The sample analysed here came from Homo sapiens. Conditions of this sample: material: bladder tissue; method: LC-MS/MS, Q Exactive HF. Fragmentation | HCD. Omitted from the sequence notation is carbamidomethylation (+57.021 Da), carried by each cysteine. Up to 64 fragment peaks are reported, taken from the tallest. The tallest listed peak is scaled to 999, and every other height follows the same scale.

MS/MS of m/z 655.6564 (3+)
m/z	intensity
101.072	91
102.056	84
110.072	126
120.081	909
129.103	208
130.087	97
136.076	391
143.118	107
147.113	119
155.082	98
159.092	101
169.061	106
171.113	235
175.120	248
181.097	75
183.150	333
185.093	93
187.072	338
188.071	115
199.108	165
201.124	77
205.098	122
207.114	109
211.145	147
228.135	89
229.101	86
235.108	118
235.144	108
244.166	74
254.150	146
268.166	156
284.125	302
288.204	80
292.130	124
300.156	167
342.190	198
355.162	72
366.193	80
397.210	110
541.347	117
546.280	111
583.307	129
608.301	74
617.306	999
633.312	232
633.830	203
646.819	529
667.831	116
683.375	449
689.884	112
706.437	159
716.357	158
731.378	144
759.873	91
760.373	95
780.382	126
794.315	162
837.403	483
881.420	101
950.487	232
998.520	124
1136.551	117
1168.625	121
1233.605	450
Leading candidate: EGIFSPTPGELGFSSFHR
Match probability: 99%
Also possible: none close
Modifications: none
Explained intensity: 57%
Bonds covered: 13 of 17
Protein: Basement membrane-specific heparan sulfate proteoglycan core protein (HSPG2, P98160)
Observed mass: 1963.947 Da
Order not fixed by the main ion series: E1-G2, G9-E10, S15-H17
Peak labels: a1 at 102.056, imm. H at 110.072, imm. F at 120.081, internal-GI-CO at 143.118, internal-PG at 155.082, b2-H2O at 169.061, internal-GI at 171.113, y1 at 175.120, internal-PT-H2O at 181.097, internal-SP at 185.093, b2 at 187.072, internal-PT at 199.108, internal-GF at 205.098, internal-FS-CO at 207.114, internal-FS at 235.108, internal-PGE at 284.125, internal-GFS at 292.130, b3 at 300.156, internal-PGEL at 397.210, y4 at 546.280, y11-H2O 2+ at 608.301, y11 2+ at 617.306, y5 at 633.312, y12 2+ at 667.831, y13 2+ at 716.357, y14 2+ at 759.873, y14 2+ 13C at 760.373, y6 at 780.382, y7 at 837.403, y8 at 950.487, y10 at 1136.551, y11 at 1233.605